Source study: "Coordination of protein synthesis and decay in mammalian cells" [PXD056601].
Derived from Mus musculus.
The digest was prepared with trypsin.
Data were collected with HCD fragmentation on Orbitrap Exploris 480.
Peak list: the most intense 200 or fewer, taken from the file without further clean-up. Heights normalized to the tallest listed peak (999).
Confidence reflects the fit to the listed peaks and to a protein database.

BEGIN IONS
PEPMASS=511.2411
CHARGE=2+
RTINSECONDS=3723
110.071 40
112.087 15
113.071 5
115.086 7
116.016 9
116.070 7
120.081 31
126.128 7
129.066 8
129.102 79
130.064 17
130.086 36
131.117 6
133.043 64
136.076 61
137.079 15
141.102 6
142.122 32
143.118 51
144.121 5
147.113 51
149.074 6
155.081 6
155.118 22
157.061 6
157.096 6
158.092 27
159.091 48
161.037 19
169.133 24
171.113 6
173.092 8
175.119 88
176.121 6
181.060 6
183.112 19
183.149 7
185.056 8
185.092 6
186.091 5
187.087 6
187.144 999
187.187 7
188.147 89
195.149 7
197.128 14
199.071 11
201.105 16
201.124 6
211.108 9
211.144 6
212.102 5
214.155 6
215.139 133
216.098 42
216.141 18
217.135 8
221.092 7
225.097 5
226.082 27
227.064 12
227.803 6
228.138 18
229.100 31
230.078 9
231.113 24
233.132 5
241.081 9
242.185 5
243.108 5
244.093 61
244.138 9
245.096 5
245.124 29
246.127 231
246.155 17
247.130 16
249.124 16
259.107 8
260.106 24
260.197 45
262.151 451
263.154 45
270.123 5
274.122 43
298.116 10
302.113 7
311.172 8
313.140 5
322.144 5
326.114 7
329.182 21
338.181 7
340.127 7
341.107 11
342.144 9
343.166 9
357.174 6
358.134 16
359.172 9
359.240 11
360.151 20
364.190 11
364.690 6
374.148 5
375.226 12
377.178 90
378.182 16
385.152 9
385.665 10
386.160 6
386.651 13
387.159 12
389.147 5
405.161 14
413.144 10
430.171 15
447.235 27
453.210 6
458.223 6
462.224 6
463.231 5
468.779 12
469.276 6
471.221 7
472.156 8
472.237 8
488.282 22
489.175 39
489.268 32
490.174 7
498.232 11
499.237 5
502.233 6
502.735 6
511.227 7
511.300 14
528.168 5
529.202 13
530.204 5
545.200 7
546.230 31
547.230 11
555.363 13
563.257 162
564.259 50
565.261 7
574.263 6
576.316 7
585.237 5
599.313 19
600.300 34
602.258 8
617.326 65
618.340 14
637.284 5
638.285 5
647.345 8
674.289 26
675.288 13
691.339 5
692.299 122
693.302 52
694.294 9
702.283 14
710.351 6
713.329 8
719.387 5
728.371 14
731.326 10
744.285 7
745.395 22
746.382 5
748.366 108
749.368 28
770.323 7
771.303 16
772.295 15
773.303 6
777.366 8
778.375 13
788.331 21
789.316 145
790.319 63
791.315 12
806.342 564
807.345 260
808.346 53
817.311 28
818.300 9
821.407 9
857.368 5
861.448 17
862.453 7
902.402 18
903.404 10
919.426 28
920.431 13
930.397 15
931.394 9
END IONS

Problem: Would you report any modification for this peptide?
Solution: Yes, the following: carbamidomethylation on C1.

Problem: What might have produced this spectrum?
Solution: C[Carbamidomethyl]LMQNDLK
Match probability: 0.99

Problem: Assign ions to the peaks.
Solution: 147.11 y1, 260.20 y2, 375.23 y3, 489.27 y4, 617.33 y5, 748.37 y6, 861.45 y7, 274.12 b2, 405.16 b3, 129.10 y1-H2O, 130.09 y1-NH3, 242.19 y2-H2O, 472.24 y4-NH3, 599.31 y5-H2O, 600.30 y5-NH3, 744.29 b6-H2O, 857.37 b7-H2O, 133.04 a1, 246.13 a2, 502.23 prec-H2O 2+, 247.13 a2 M+1, 502.74 prec-H2O 2+ M+1, 749.37 y6 M+1, 862.45 y7 M+1
Likely also present: TLNEWDSR [z=2] - 175.12 y1, 215.14 b2, 262.15 y2, 329.18 b3, 377.18 y3, 458.22 b4, 563.26 y4, 692.30 y5, 806.34 y6, 919.43 y7